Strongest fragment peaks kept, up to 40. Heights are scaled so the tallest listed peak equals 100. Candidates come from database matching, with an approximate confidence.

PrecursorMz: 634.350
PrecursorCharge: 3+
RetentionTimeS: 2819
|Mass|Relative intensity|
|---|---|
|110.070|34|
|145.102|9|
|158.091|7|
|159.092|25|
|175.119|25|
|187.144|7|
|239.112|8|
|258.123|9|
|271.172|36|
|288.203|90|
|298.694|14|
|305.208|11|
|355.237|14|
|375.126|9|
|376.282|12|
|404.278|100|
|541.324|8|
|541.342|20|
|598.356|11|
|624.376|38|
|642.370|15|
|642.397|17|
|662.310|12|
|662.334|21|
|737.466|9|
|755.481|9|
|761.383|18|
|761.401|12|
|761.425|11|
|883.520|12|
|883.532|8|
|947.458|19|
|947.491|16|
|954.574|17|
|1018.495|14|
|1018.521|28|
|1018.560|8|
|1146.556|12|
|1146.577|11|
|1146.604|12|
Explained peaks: 175.119 -> y(1); 288.203 -> y(2); 662.334 -> y(5); 761.401 -> y(6); 947.491 -> y(7); 1018.521 -> y(8); 1146.577 -> y(9); 404.278 -> b(1); 541.342 -> b(2); 271.172 -> b(2)^2; 642.397 -> b(3); 755.481 -> b(4); 883.532 -> b(5); 954.574 -> b(6); 158.091 -> y(1)-17; 624.376 -> b(3)-18; 737.466 -> b(4)-18; 376.282 -> a(1); 258.123 -> int. AW; 110.070 -> immonium H; 159.092 -> immonium W
Proposed sequence: [+304.2054]-VHTLQAWVMQDIR 0.99
Theoretical neutral mass: 1900.0296 Da | Share of listed intensity explained: 71% | Backbone bonds with an ion: 10 of 12 | Protein: ADP-ribosyl cyclase/cyclic ADP-ribose hydrolase 1 (CD38, A0ABI7YHT3) | Organism: Felis catus | Measured neutral mass: 1900.028 Da

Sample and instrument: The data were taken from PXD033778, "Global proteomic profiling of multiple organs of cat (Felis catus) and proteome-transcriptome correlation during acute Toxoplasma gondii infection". Sample from Felis catus. Experimental condition: time: 7 days post-infection. Protein cleavage by trypsin. Tandem mass spectra were obtained on TripleTOF 5600.